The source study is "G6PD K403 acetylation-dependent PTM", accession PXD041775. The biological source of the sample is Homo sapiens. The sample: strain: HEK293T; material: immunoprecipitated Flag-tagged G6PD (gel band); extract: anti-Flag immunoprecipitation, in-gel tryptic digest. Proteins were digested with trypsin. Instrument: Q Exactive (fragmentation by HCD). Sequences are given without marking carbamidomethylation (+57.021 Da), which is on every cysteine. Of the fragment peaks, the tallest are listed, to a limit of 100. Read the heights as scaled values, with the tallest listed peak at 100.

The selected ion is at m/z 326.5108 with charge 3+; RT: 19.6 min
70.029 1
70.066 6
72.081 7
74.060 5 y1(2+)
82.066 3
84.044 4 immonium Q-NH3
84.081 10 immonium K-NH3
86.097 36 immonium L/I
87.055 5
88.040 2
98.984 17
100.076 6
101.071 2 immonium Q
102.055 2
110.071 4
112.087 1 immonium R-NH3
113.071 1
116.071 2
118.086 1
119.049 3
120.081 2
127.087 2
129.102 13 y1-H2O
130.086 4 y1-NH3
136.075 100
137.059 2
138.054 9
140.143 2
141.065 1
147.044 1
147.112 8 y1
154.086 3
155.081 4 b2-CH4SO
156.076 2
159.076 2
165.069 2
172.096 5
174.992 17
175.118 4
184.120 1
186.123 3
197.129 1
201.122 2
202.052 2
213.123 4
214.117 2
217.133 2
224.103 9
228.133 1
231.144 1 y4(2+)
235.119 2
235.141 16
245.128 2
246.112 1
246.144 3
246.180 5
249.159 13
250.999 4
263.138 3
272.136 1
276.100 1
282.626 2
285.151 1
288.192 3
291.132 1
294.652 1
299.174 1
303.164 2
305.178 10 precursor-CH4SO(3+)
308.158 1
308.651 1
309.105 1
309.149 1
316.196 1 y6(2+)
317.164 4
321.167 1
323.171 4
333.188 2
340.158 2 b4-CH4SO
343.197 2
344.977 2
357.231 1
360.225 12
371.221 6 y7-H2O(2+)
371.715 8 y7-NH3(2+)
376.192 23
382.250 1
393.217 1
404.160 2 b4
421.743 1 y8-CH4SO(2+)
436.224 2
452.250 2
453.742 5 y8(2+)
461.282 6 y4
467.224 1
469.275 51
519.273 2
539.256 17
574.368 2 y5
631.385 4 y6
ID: AM[+15.9949]QGLTGRK
Confidence: very likely
Chemical formula: C39H72N14O13S; Calculated monoisotopic mass: 976.5124 Da; Intensity explained: 24%; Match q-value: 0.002; Measured neutral mass: 976.511 Da; Order taken from the database: M2-Q3, T6-R8